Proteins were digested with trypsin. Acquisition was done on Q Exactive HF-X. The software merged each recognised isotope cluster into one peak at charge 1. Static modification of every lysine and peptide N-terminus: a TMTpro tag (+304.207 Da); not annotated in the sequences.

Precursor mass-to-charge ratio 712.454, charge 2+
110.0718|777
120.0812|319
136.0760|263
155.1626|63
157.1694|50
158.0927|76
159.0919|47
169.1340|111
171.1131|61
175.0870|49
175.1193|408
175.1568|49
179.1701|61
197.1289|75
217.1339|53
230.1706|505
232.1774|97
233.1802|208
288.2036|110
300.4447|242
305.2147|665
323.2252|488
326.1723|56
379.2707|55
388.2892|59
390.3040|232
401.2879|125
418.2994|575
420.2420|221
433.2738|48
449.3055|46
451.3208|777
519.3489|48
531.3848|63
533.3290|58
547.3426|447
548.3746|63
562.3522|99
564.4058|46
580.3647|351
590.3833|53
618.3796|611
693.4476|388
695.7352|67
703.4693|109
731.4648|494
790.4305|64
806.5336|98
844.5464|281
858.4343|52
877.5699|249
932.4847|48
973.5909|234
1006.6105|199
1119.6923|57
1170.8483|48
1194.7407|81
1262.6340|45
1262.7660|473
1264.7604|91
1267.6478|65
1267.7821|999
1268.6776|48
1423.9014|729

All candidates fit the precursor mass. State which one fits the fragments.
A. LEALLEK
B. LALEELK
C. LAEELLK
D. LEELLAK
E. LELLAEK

(A)
The number of matched b and y ions is 12 for A, 7 for B, 7 for C, 6 for D and 8 for E.

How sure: 99%
Fragment matches:
tag ion: 305.2147
a1: 390.3040
b1: 418.2994
y1: 451.3208
a2: 519.3489
b2: 547.3426
y2-H2O: 562.3522
y2: 580.3647
a3: 590.3833
b3: 618.3796
y3: 693.4476
a4: 703.4693
b4: 731.4648
y4: 806.5336
b5: 844.5464
y5: 877.5699
b6: 973.5909
y6: 1006.6105
parent: 1423.9014